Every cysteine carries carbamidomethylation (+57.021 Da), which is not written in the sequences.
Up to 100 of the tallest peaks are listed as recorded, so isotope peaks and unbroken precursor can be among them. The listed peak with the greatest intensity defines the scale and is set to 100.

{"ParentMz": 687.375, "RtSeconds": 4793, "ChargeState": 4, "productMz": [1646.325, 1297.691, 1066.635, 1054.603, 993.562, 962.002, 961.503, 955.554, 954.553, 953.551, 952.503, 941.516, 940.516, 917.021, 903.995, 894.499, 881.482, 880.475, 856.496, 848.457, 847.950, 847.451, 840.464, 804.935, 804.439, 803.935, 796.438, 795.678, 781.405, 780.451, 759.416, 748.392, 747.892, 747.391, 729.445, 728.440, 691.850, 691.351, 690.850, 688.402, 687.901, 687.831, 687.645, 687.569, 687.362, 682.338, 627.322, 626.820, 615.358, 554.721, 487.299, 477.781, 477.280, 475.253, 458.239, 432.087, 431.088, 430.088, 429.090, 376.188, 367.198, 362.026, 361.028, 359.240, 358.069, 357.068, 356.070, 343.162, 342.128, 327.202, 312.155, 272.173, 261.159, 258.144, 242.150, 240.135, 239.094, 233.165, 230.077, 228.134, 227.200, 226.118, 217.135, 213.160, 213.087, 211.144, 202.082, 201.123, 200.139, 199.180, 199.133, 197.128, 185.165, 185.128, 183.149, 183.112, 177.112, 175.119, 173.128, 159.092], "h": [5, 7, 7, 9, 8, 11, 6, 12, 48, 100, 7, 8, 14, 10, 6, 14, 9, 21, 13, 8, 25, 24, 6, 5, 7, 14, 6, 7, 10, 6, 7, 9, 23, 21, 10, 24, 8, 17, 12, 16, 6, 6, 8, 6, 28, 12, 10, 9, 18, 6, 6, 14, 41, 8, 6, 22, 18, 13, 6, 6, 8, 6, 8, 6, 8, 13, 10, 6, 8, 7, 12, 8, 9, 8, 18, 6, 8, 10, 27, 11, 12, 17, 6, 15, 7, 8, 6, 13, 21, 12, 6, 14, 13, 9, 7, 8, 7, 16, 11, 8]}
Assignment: DNLQILKDLSLLQIQMRDLEGYK
Posterior probability: 99%
Runners-up: none
PTMs: none; Monoisotopic mass: 2745.4735 Da; Explained intensity: 24%; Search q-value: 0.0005; Species: Drosophila melanogaster; Neutral mass: 2745.471 Da
Annotation:
202.082 → a2
230.077 → b2
343.162 → b3
367.198 → y3
626.820 → y10 2+
627.322 → y10 2+ iso1
682.338 → y11-NH3 2+
690.850 → y11 2+
691.351 → y11 2+ iso1
691.850 → y11 2+ iso2
747.391 → y12 2+
747.892 → y12 2+ iso1
748.392 → y12 2+ iso2
803.935 → y13 2+
804.439 → y13 2+ iso1
804.935 → y13 2+ iso2
847.451 → y14 2+
847.950 → y14 2+ iso1
848.457 → y14 2+ iso2
903.995 → y15 2+
940.516 → b8
941.516 → b8 iso1
952.503 → y16-H2O 2+
961.503 → y16 2+
962.002 → y16 2+ iso1

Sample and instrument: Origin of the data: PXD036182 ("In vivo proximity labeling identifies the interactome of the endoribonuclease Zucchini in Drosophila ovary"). The origin of the sample is Drosophila melanogaster. Sample details: material: ovary; genotype: transgenic Zucchini-TurboID; treatment: bait: Zucchini-TurboID; extract: streptavidin-enriched biotinylated peptides. The proteins had been digested by trypsin. Fragmentation by HCD; spectra measured on Orbitrap Eclipse.